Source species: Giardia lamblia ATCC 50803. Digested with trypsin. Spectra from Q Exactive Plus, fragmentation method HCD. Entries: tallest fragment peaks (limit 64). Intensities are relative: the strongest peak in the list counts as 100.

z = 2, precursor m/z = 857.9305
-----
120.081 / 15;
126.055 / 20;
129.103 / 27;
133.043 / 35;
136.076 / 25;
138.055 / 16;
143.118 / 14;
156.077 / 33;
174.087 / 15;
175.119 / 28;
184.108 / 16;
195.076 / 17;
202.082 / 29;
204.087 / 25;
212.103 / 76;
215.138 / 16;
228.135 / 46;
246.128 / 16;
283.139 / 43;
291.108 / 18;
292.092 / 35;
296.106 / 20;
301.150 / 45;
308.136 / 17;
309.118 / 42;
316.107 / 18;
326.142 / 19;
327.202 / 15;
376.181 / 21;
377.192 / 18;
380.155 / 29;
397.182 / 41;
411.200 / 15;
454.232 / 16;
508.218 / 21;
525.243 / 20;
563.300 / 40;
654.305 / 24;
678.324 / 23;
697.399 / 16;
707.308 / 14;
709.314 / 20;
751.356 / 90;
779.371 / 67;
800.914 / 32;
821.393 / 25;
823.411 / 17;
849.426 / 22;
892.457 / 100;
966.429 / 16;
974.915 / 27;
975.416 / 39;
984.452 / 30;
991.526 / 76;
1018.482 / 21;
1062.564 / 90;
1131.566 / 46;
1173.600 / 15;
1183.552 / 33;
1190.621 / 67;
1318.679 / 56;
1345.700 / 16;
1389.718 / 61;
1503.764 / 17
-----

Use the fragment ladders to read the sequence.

With a charge of 2+, the precursor at m/z 857.9305 amounts to 1713.846 Da as a neutral molecule.

Beginning at water plus a proton (19.018), read the y ions from the C-terminus:
y1 175.119: +156.101 = R
y 563.300: +388.181 = an unassigned stretch
y 678.324: +115.024 = D
y 779.371: +101.047 = T
y 892.457: +113.086 = L/I
y 991.526: +99.069 = V
y 1062.564: +71.038 = A
y 1190.621: +128.057 = Q
y 1318.679: +128.058 = Q
y 1389.718: +71.039 = A
y 1503.764: +114.046 = N
The gap from the last y ion to the whole peptide (MH+) is 211.09, which corresponds to a gap consistent with N + P

Series: b; read from: N-terminus; start: a proton (1.007):
b2 212.103: +211.096 = a gap consistent with N + P
b3 326.142: +114.039 = N
b4 397.182: +71.040 = A
b5 525.243: +128.061 = Q
b 823.411: +298.168 = an unassigned stretch

Result: (211.096 Da)NAQQAVLTD(388.181 Da)R, incomplete where a mass is shown. L stands for leucine or isoleucine, which have the same mass.

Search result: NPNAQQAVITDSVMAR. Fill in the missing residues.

Gap 211.096 -> NP (211.096)
Gap 388.181 -> SVMA (388.178)
Whole peptide: calculated 1713.847 Da, measured 1713.846.

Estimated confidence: 99%
Peak assignments: 892.457 y8; 1062.564 y10; 212.103 b2; 991.526 y9; 1190.621 y11; 779.371 y7; 1389.718 y13; 1318.679 y12; 283.139 int PNA; 309.118 b3-NH3; 397.182 b4; 563.300 y5; 800.914 y15^2+; 380.155 b4-NH3; 175.119 y1; 678.324 y6; 849.426 p-NH3^2+; 508.218 b5-NH3; 525.243 b5; 326.142 b3; 308.136 b3-H2O; 195.076 b2-NH3; 823.411 b8; 1503.764 y14; 215.138 int IT; 184.108 a2; 411.200 int PNAQ; 1173.600 y11-NH3; 707.308 b7-NH3